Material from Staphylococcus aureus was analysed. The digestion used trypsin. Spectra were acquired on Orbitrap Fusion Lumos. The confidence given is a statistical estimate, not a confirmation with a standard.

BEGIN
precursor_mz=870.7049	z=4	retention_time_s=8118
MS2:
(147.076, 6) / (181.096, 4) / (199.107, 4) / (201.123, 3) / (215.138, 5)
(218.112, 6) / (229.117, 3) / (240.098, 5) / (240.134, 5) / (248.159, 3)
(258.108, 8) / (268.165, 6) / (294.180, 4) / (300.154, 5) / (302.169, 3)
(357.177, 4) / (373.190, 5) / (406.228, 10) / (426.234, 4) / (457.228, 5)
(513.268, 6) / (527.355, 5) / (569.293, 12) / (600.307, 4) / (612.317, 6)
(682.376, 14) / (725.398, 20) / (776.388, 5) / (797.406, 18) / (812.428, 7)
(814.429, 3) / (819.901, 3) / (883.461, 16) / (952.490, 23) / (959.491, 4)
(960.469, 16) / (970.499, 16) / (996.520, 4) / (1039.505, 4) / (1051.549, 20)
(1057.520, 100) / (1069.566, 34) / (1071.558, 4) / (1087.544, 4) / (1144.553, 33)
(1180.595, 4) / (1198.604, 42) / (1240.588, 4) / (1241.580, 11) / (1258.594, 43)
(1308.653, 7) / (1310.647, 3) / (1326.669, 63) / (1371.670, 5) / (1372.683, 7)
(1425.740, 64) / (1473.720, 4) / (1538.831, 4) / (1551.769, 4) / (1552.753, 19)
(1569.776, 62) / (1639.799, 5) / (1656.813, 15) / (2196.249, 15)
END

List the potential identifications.
1. [-17.0265]-QKPFQLSASVEQVLATLSPTLNSPYDLYGTTK (near certain)

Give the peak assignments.
1057.520 = y9 | 1425.740 = b13 | 1326.669 = b12 | 1569.776 = y14 | 1258.594 = y11 | 1198.604 = b11 | 1069.566 = b10 | 1144.553 = y10 | 952.490 = b9-18 | 1051.549 = b10-18 | 725.398 = b6 | 1552.753 = y14-17 | 797.406 = y7 | 883.461 = b8 | 960.469 = y8 | 970.499 = b9 | 1656.813 = y15 | 682.376 = y6 | 569.293 = y5 | 1241.580 = y11-17 | 406.228 = y4 | 258.108 = internal-EQ | 1372.683 = y12 iso1 | 812.428 = b7 | 1308.653 = b12-18 | 513.268 = internal-PTLNS | 612.317 = b5 | 776.388 = y14-18^2+ | 240.134 = b2 | 240.098 = internal-EQ-18 | 1371.670 = y12 | 1639.799 = y15-17 | 373.190 = internal-PFQ | 215.138 = internal-TL | 199.107 = internal-PT | 357.177 = internal-VEQ | 1240.588 = y11-18 | 1551.769 = y14-18 | 181.096 = internal-PT-18 | 1538.831 = b14 | 426.234 = internal-PTLN | 1180.595 = b11-18 | 1039.505 = y9-18 | 201.123 = internal-LS | 819.901 = y15-18^2+ | 302.169 = internal-TLS | 229.117 = internal-VE | 248.159 = y2

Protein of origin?
Oligopeptidase F (Q84AN9), residues 153 to 184; it is shared, with other genes numbering 7.

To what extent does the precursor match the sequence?
We calculate m/z 870.7041, so the error is +1.0 ppm.

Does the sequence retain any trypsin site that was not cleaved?
Zero.

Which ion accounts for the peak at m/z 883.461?
Assignment for m/z 883.461: b8, i.e. the first 8 residues (QKPFQLSA), charge 1+.